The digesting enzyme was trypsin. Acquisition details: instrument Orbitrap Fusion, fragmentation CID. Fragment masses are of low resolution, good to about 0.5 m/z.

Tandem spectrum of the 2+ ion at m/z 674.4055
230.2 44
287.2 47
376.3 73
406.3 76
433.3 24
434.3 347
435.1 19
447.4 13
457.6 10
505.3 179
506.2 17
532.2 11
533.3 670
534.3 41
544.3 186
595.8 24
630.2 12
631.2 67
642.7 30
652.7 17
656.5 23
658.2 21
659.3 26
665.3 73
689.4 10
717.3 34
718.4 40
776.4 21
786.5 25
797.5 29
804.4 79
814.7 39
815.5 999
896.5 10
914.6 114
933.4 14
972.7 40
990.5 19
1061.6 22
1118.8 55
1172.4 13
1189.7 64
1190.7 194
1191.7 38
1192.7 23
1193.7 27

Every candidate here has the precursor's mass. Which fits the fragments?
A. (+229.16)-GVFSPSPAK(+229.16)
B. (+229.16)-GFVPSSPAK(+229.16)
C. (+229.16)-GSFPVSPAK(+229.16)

B. Counting the matched b and y ions gives 11 for A, 16 for B and 9 for C.

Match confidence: confident, 99%
Identified fragments: 287.2 (b(1)); 376.3 (y(1)); 406.3 (a(2)); 434.3 (b(2)); 435.1 (b(2) isotope); 505.3 (a(3)); 533.3 (b(3)); 534.3 (b(3) isotope); 544.3 (y(3)); 631.2 (y(4)); 665.3 (precursor-H2O 2+); 717.3 (b(5)); 718.4 (y(5)); 776.4 (a(6)); 786.5 (b(6)-H2O); 797.5 (y(6)-H2O); 804.4 (b(6)); 815.5 (y(6)); 896.5 (y(7)-H2O); 914.6 (y(7)); 1061.6 (y(8))